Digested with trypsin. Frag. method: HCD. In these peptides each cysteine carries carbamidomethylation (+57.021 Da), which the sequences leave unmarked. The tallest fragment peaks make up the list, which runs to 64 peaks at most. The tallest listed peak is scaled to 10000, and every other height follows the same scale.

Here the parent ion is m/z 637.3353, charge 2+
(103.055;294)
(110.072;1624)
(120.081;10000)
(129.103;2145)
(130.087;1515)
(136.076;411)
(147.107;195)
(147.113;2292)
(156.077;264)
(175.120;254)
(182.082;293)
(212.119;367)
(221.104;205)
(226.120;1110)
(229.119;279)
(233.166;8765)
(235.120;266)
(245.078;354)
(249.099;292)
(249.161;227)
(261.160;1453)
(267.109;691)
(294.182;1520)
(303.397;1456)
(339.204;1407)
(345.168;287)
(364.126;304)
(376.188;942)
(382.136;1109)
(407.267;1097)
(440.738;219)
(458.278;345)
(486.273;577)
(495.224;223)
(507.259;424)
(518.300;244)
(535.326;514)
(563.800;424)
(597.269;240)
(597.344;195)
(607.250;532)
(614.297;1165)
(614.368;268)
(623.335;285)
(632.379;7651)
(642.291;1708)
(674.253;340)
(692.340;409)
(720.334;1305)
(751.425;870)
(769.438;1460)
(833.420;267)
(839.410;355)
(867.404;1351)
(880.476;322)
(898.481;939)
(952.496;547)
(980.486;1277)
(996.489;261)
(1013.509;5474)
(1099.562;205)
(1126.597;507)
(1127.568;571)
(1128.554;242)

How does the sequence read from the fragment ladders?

The precursor m/z of 637.3353 at charge 2+ translates to a neutral mass of 1272.656 Da.

y ladder (C-terminus first), start = water + proton (19.018):
y1 147.113: +128.095 = K
y2 294.182: +147.069 = F
y3 407.267: +113.085 = L/I
y4 535.326: +128.059 = Q
y5 632.379: +97.053 = P
y6 769.438: +137.059 = H
y7 898.481: +129.043 = E
y8 1013.509: +115.028 = D
y9 1126.597: +113.088 = L/I
From the last y ion to the whole peptide (MH+): 147.07 = F

Reading from the N-terminal end, the b series starts at a proton (1.007):
b2 261.160: +260.153 = perhaps F + L/I (order unknown)
b3 376.188: +115.028 = D
b5 642.291: +266.103 = perhaps E + H (order unknown)
b7 867.404: +225.113 = perhaps P + Q (order unknown)
b8 980.486: +113.082 = L/I
From: last b ion; to: whole peptide (MH+ - H2O); difference: 275.17 = perhaps F + K (order unknown)

The matching sequence is FIDEHPQLFK, which has a calculated mass of 1272.650 Da. The steps do not tell L from I, so the letters chosen there are not shown by the ladders.

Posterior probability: 99%
Explained peaks:
y(1) +K	147.113
y(2) +F	294.182
y(3) +L	407.267
y(4) +Q	535.326
y(5) +P	632.379
y(6) +H	769.438
y(7) +E	898.481
y(8) +D	1013.509
y(8)^2+	507.259
y(9) +I	1126.597
y(9)^2+	563.800
b(2) +FI	261.160
b(3) +D	376.188
b(5) +EH	642.291
b(7) +PQ	867.404
b(8) +L	980.486
y(1)-H2O	129.103
y(1)-NH3	130.087
y(4)-NH3	518.300
y(7)-H2O	880.476
y(7)-H2O^2+	440.738
y(8)-NH3	996.489
a(2)	233.166
a(5)	614.297
a(7)	839.410
a(8)	952.496
int(PQ)	226.120
int(ID)	229.119
int(HP)	235.120
int(DE)	245.078
int(EH-H2O)	249.099
int(EH)	267.109
int(PQL)	339.204
int(DEH-H2O)	364.126
int(DEH)	382.136
int(PQLF)	486.273
int(IDEH)	495.224
immonium H	110.072
immonium F	120.081